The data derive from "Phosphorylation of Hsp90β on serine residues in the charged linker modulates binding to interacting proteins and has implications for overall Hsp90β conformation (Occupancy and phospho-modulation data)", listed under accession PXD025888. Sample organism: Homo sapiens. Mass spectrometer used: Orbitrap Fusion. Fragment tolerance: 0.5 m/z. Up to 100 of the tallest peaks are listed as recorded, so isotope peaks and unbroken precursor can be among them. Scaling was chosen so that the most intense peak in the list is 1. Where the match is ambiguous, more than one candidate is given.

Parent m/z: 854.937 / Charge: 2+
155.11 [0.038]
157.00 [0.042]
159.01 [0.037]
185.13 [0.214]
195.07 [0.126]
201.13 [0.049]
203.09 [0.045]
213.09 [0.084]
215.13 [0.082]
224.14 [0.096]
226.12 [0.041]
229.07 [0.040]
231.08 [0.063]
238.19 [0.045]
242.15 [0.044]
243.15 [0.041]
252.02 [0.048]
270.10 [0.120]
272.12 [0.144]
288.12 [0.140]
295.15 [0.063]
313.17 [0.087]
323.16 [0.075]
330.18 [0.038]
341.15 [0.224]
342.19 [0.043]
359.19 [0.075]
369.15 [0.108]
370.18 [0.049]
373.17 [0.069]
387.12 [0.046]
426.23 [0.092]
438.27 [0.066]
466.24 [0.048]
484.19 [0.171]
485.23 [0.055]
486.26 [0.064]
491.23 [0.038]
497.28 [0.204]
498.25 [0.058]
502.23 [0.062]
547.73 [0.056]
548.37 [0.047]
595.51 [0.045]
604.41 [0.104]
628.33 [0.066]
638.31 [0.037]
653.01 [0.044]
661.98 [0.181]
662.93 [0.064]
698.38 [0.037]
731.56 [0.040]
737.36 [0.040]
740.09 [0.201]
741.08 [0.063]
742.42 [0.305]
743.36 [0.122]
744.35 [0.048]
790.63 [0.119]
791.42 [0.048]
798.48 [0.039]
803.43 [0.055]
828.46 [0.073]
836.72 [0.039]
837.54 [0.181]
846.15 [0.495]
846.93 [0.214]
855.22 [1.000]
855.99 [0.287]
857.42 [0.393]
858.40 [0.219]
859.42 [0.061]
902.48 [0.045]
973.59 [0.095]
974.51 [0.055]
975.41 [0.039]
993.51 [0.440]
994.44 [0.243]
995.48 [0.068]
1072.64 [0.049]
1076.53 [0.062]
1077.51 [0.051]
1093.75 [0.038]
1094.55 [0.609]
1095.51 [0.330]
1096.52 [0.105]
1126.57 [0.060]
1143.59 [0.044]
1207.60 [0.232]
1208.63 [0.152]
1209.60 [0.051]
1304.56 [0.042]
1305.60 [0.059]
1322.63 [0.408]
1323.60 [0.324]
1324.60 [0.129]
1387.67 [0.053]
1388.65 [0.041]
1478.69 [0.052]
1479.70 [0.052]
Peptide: ETGVDLTK[Label:13C(6)15N(2)]DNMALQR[Label:13C(6)15N(4)] (confident)
PTMs: a heavy SILAC label on K8 and a heavy SILAC label on R15 | Molecular formula: C57[13C]12H119N15[15N]6O26S | Taxon: Homo sapiens | Neutral mass: 1707.859 Da | Residues the ladder does not order: none
Ions assigned:
185.13	y1
203.09	a2
213.09	b2-H2O
231.08	b2
270.10	b3-H2O
288.12	b3
295.15	y2-H2O
313.17	y2
359.19	a4
369.15	b4-H2O
387.12	b4
426.23	y3
484.19	b5-H2O
485.23	b5-H2O isotope
497.28	y4
498.25	y4 isotope
502.23	b5
547.73	y9^2
604.41	y10^2
628.33	y5
661.98	y11^2
698.38	b7-H2O
740.09	y13^2
742.42	y6
743.36	y6 isotope
790.63	y14^2
846.15	p-H2O^2
857.42	y7
858.40	y7 isotope
993.51	y8
994.44	y8 isotope
1076.53	y9-H2O
1094.55	y9
1095.51	y9 isotope
1207.60	y10
1208.63	y10 isotope
1305.60	y11-NH3
1322.63	y11
1323.60	y11 isotope
1478.69	y13
1479.70	y13 isotope